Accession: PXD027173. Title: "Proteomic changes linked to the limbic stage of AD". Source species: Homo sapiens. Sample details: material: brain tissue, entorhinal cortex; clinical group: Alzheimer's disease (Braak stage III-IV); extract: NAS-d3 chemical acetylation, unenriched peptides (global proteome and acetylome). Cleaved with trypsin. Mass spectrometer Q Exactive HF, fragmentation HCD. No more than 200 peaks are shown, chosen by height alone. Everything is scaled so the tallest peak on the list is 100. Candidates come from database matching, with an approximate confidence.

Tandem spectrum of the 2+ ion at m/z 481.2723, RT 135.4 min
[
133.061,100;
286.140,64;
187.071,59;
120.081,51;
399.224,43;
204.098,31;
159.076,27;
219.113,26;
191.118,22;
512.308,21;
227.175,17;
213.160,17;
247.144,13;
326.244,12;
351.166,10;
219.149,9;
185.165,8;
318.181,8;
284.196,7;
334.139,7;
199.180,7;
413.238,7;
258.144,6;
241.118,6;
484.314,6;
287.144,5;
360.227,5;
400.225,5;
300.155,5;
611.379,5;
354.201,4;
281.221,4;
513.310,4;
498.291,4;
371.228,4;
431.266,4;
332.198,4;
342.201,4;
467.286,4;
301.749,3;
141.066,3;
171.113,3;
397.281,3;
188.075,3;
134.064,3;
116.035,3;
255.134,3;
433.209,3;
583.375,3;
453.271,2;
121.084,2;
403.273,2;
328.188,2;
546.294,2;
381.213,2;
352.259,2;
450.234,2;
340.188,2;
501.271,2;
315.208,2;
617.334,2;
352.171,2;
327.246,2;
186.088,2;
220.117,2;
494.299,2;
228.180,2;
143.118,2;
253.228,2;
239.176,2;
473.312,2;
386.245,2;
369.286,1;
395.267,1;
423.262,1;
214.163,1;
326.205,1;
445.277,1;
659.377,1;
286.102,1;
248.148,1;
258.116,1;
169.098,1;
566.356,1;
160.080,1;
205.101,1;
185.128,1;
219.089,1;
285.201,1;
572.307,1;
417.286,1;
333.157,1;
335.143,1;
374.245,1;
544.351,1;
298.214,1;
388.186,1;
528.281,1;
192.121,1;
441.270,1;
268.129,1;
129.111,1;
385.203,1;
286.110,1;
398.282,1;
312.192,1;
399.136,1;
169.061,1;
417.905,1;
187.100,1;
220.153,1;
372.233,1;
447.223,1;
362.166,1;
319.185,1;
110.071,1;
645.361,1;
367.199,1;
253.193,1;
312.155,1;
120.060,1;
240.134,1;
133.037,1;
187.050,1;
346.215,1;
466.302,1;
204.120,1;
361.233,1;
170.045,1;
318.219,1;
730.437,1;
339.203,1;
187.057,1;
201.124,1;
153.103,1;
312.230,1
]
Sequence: DAVLLVFAN [almost certain]
Precursor error: +2.1 ppm | Backbone bonds with an ion: 7 of 8 | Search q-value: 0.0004 | Observed mass: 960.530 Da | Cleavage: one end was not made by the enzyme | Order not shown by the fragments: D1-A2
Peak labels: 133.06 = y1+; 286.14 = b3+; 187.07 = b2+; 120.08 = immonium F; 399.22 = b4+; 204.10 = y2+; 159.08 = a2+; 219.11 = int. FA; 191.12 = int. FA-CO; 512.31 = b5+; 227.18 = int. LL; 213.16 = int. VL; 247.14 = int. VF; 326.24 = int. VLL; 351.17 = y3+; 219.15 = int. VF-CO; 185.17 = int. VL-CO; 318.18 = int. VFA; 284.20 = int. AVL; 334.14 = y3-NH3+; 199.18 = int. LL-CO; 258.14 = a3+; 484.31 = a5+; 287.14 = b3+ M+1; 360.23 = int. LVF; 400.23 = b4+ M+1; 611.38 = b6+; 513.31 = b5+ M+1; 371.23 = a4+; 431.27 = int. LVFA; 171.11 = int. AV; 397.28 = int. AVLL; 188.08 = b2+ M+1; 134.06 = y1+ M+1; 116.04 = y1-NH3+; 433.21 = y4-NH3+; 121.08 = immonium F M+1; 546.29 = y5-NH3+; 381.21 = b4-H2O+; 450.23 = y4+; 352.17 = y3+ M+1; 327.25 = int. VLL M+1; 186.09 = y2-H2O+; 220.12 = int. FA M+1; 494.30 = b5-H2O+; 228.18 = int. LL M+1; 143.12 = int. AV-CO; 473.31 = int. LLVF; 214.16 = int. VL M+1; 659.38 = y6-NH3+; 248.15 = int. VF M+1; 160.08 = a2+ M+1; 205.10 = y2+ M+1; 285.20 = int. AVL M+1; 333.16 = y3-H2O+; 335.14 = y3-NH3+ M+1; 192.12 = int. FA-CO M+1; 268.13 = b3-H2O+; 398.28 = int. AVLL M+1; 169.06 = b2-H2O+; 220.15 = int. VF-CO M+1; 372.23 = a4+ M+1; 319.19 = int. VFA M+1; 361.23 = int. LVF M+1